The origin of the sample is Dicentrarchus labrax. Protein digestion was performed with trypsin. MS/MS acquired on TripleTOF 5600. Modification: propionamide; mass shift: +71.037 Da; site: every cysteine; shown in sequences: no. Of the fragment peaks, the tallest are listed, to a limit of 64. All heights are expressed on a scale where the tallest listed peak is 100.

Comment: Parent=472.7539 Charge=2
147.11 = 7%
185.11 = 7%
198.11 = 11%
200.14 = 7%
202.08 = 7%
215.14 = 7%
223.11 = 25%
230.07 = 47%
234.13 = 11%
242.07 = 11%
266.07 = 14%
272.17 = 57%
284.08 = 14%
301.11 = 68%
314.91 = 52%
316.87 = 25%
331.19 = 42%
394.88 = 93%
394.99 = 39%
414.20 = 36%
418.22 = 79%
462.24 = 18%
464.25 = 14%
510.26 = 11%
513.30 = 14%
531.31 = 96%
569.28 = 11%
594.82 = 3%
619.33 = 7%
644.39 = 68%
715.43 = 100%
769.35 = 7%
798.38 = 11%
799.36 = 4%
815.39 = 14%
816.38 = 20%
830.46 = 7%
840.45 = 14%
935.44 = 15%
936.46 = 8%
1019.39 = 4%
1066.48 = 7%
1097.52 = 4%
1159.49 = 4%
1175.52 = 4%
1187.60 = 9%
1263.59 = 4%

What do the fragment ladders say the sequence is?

Precursor neutral mass is 943.493 Da (m/z 472.7539, charge state 2+).

y fragments, read from the C-terminus, starting with one water and one proton (19.018):
y1 147.11: +128.09 = K
y3 331.19: +184.08 = a gap that may be P + S (this step gives no order)
y4 418.22: +87.03 = S
y5 531.31: +113.09 = L/I
y6 644.39: +113.08 = L/I
y7 715.43: +71.04 = A
y8 830.46: +115.03 = D
End of the y ladder to MH+: 114.04 = N

b ions, from the N-terminus, starting at a proton (1.007):
b2 230.07: +229.06 = a gap that may be D + N (this step gives no order)
b3 301.11: +71.04 = A
b4 414.20: +113.09 = L/I

Result: NDALLS{184.08}K, incomplete where a mass is shown. Read L as L or I.

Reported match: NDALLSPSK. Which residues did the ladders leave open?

184.08 Da is PS, whose residues add up to 184.085.
Peptide mass: 943.497 Da (calculated).

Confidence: 0.99
Assigned peaks: 147.11 = y1+; 202.08 = a2+; 230.07 = b2+; 284.08 = b3-NH3+; 301.11 = b3+; 331.19 = y3+; 414.20 = b4+; 418.22 = y4+; 464.25 = prec-NH3++; 510.26 = b5-NH3+; 513.30 = y5-H2O+; 531.31 = y5+; 644.39 = y6+; 715.43 = y7+; 830.46 = y8+